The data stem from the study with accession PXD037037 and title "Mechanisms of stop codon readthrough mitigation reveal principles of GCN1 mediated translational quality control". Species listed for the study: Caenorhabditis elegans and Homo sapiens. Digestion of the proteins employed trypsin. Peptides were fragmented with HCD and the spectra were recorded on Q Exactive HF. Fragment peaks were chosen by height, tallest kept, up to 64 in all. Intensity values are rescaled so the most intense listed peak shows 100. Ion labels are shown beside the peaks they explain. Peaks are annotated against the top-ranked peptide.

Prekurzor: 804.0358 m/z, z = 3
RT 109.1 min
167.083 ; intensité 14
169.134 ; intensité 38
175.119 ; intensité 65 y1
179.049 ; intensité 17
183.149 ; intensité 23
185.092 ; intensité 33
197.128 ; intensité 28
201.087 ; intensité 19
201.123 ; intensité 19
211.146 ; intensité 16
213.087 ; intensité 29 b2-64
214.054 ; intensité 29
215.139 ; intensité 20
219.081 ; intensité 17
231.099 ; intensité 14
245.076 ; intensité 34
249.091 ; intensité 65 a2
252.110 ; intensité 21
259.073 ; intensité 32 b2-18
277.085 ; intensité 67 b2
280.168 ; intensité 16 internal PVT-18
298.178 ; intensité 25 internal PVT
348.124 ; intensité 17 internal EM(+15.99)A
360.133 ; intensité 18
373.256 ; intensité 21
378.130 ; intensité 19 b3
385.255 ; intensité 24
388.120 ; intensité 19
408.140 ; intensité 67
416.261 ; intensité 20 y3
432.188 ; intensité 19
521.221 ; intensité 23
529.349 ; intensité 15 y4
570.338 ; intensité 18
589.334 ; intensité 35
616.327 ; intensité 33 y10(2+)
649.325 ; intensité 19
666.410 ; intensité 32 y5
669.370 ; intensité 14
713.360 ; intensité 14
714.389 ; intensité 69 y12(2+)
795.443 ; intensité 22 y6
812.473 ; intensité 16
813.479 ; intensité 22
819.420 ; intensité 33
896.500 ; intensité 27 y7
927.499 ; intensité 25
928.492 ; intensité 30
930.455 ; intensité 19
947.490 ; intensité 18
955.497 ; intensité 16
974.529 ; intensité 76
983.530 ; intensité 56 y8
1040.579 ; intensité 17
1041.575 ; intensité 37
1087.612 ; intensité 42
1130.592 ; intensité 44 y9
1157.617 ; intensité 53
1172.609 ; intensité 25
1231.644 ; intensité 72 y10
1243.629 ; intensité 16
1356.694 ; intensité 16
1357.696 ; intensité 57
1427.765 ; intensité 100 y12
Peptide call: M(+15.99)ETEEM(+15.99)AEPVTFSTEHLLQR - 99%
Mods: oxidation on M1 and oxidation on M6; Theoretical neutral mass: 2409.0828 Da; Precursor mass error: +1.1 ppm; Share of listed intensity explained: 42%; Cleavages seen: 12 of 19; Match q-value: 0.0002; Taxon: Caenorhabditis elegans; Precursor neutral mass: 2409.086 Da; Order not fixed by the main ion series: M1-E2, E4-E8, P9-V10, L18-Q19